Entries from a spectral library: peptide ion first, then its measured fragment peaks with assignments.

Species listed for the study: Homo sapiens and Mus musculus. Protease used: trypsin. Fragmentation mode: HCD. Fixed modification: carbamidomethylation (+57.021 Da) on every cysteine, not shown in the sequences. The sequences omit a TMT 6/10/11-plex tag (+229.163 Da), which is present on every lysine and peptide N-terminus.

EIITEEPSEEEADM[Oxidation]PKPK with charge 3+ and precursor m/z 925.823
110.07 Th, 46
120.90 Th, 27
121.85 Th, 27
125.15 Th, 36
151.30 Th, 34
155.12 Th, 46
159.13 Th, 57
159.31 Th, 34
167.08 Th, 43 internal PS-H2O
170.77 Th, 38
173.15 Th, 39
175.16 Th, 44
178.30 Th, 75
185.09 Th, 43 internal PS
187.43 Th, 38
188.16 Th, 49
227.18 Th, 43 internal II
230.17 Th, 877 whole tag
231.10 Th, 79 internal TE
248.18 Th, 55
259.09 Th, 61 internal EE
296.12 Th, 130 internal EPS-H2O
297.19 Th, 49
301.24 Th, 113
314.13 Th, 66 internal EPS
331.22 Th, 190 a1
359.21 Th, 739 b1
360.14 Th, 70 internal TEE
376.28 Th, 279 y1
386.26 Th, 175
401.13 Th, 55
437.45 Th, 51
442.80 Th, 75
443.18 Th, 135 internal EEPS
444.30 Th, 208 a2
455.32 Th, 90 y2-H2O
458.15 Th, 85
463.31 Th, 305
464.32 Th, 416 y4²⁺
471.31 Th, 82
472.30 Th, 771 b2
473.33 Th, 999 y2
505.76 Th, 79
505.84 Th, 804 y5-CH4SO²⁺
537.84 Th, 225 y5²⁺
557.38 Th, 77 a3
563.36 Th, 78 y6-CH4SO²⁺
572.22 Th, 59 internal PSEEE
585.38 Th, 469 b3
595.35 Th, 51 y6²⁺
598.88 Th, 112
663.40 Th, 52
663.89 Th, 53
668.41 Th, 107 b4-H2O
671.47 Th, 78
686.43 Th, 284 b4
758.28 Th, 88
770.52 Th, 72
771.51 Th, 61
787.48 Th, 87 a5
815.47 Th, 434 b5
819.44 Th, 58
853.54 Th, 50
855.56 Th, 79
884.48 Th, 268
904.49 Th, 245 precursor-CH4SO³⁺
916.51 Th, 220
917.53 Th, 52
927.64 Th, 357 y4
944.51 Th, 848 b6
949.00 Th, 61
1010.67 Th, 195
1064.05 Th, 96
1120.06 Th, 72
1120.55 Th, 66
1125.70 Th, 99 y6-CH4SO
1196.73 Th, 59 y7-CH4SO
1200.30 Th, 51
1200.61 Th, 55
1257.63 Th, 83 b9
1277.67 Th, 140
1386.69 Th, 73 b10
1515.73 Th, 87 b11
1701.79 Th, 172 b13
1767.95 Th, 74 y12-CH4SO
Posterior probability: 99%

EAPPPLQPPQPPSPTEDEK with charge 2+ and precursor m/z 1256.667
111.05 Th, 50
167.12 Th, 101 internal PP-CO
171.90 Th, 58
175.12 Th, 72
178.29 Th, 73
195.11 Th, 121 internal PP
198.07 Th, 65
200.67 Th, 62
230.17 Th, 640 whole tag
248.18 Th, 66
254.29 Th, 79
305.16 Th, 137
306.14 Th, 93
308.20 Th, 103 internal PPL
323.17 Th, 180 internal QPP
325.22 Th, 88
331.22 Th, 283 a1
339.20 Th, 124 internal PLQ
359.21 Th, 651 b1
376.27 Th, 276 y1
402.25 Th, 205 a2
405.25 Th, 189 internal PPPL
422.28 Th, 100
430.25 Th, 767 b2
436.25 Th, 186 internal PPLQ
505.31 Th, 432 y2
527.30 Th, 467 b3
533.31 Th, 450 internal PPPLQ
604.33 Th, 84
614.81 Th, 100 y9²⁺
620.34 Th, 135 y3
776.40 Th, 337
806.50 Th, 90
835.50 Th, 97
851.52 Th, 113
856.47 Th, 75
947.49 Th, 220 y6
948.49 Th, 223 y6 isotope
962.54 Th, 215 b7
963.55 Th, 218
1034.53 Th, 85 y7
1035.48 Th, 75
1043.05 Th, 152
1131.55 Th, 113
1132.57 Th, 184
1133.61 Th, 87
1191.68 Th, 92
1193.70 Th, 185
1228.62 Th, 532 y9
1229.62 Th, 999
1308.52 Th, 82
1339.65 Th, 184 y10-NH3
1340.66 Th, 214 y10-NH3 isotope
1533.46 Th, 77
1550.77 Th, 307 y12
1551.79 Th, 483 y12 isotope
Posterior probability: 99%

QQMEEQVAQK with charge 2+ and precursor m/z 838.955
111.98 Th, 41
131.67 Th, 46
138.79 Th, 48
139.27 Th, 42
173.15 Th, 73
175.15 Th, 54
176.16 Th, 79
178.30 Th, 86
230.17 Th, 999 whole tag
248.18 Th, 98
328.78 Th, 62
330.23 Th, 147 a1
358.23 Th, 443 b1
376.27 Th, 441 y1
391.75 Th, 77
458.28 Th, 62 a2
469.56 Th, 61
486.29 Th, 290 b2
504.33 Th, 204 y2
575.37 Th, 312 y3
617.33 Th, 170 b3
674.44 Th, 153 y4
746.37 Th, 264 b4
802.49 Th, 109 y5
806.91 Th, 80
807.44 Th, 68
829.94 Th, 103 precursor-H2O²⁺
847.42 Th, 96 a5
875.41 Th, 247 b5
907.42 Th, 65
931.53 Th, 126 y6
975.47 Th, 93 a6
1003.47 Th, 402 b6
1060.58 Th, 94 y7
1102.53 Th, 296 b7
1103.55 Th, 110
1173.58 Th, 91 b8
1191.61 Th, 102 y8
1273.67 Th, 79
1301.63 Th, 111 b9
1302.62 Th, 121
1319.68 Th, 132 y9
1519.76 Th, 310
1522.77 Th, 200
1660.31 Th, 73
1665.02 Th, 70
Posterior probability: 99%